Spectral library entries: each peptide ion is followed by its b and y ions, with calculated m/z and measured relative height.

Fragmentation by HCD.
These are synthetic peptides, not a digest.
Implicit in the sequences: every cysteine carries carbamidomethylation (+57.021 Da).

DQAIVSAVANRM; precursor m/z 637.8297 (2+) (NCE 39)
150.058=400 y1;
244.093=10000 b2;
306.159=200 y2;
315.130=8501 b3;
420.202=400 y3;
428.214=500 b4;
491.239=1100 y4;
590.308=1200 y5;
661.345=1400 y6;
748.377=4900 y7;
847.445=5601 y8;
960.530=1899 y9;
1031.567=1500 y10

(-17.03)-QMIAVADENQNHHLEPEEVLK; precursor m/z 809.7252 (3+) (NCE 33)
147.113=1300 y1;
243.080=300 b2;
260.197=1801 y2;
356.164=10000 b3;
359.265=800 y3;
427.201=6201 b4;
488.308=600 y4;
526.269=600 b5;
547.298=200 y9++;
615.828=300 y10++;
714.403=3000 y6;
793.900=700 y13++;
843.446=600 y7;
857.386=500 b15++;
858.421=800 y14++;
915.935=1100 y15++;
951.453=3799 y16++;
956.530=700 y8;
1000.987=1100 y17++;
1036.506=600 y18++;
1093.589=1000 y9;
1230.648=400 y10;
1344.691=300 y11;
1713.765=200 b15

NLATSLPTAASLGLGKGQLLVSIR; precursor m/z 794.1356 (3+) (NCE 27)
175.119=300 y1;
228.134=4199 b2;
299.171=2400 b3;
375.235=300 y3;
400.219=600 b4;
474.303=200 y4;
487.251=100 b5;
587.388=200 y5;
600.335=400 b6;
620.890=100 y12++;
720.948=200 y14++;
756.467=200 y15++;
791.986=300 y16++;
842.509=200 y17++;
885.552=700 y8;
891.036=10000 y18++;
947.578=1400 y19++;
991.094=3000 y20++;
1013.647=100 y9;
1041.618=5098 y21++;
1070.668=400 y10;
1077.136=6499 y22++;
1183.752=100 y11;
1240.774=600 y12;
1440.890=200 y14;
1511.927=100 y15

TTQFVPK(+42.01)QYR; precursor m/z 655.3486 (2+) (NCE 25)
203.103=400 b2;
331.161=900 b3;
367.203=800 y5++;
416.737=200 y6++;
478.230=1801 b4;
554.301=800 y8++;
577.298=1300 b5;
604.825=100 y9++;
733.399=10000 y5;
832.468=2200 y6;
979.536=2500 y7;
1107.595=900 y8

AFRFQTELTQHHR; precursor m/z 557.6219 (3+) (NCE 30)
175.119=5298 y1;
219.113=300 b2;
225.122=2400 y3++;
289.151=400 y4++;
312.178=6099 y2;
339.675=2500 y5++;
375.214=1300 b3;
376.198=400 b6++;
396.217=2600 y6++;
440.719=1400 b7++;
449.237=6802 y3;
460.738=300 y7++;
497.261=300 b8++;
511.262=300 y8++;
522.282=400 b4;
547.785=1000 b9++;
577.295=6499 y4;
648.826=400 y10++;
650.341=2700 b5;
678.343=10000 y5;
680.344=1100 b11++;
726.876=2600 y11++;
748.873=400 b12++;
751.389=2800 b6;
791.427=4700 y6;
800.411=1000 y12++;
880.431=9702 b7;
920.470=900 y7;
993.515=2400 b8;
1094.563=1100 b9;
1222.621=2200 b10;
1359.680=700 b11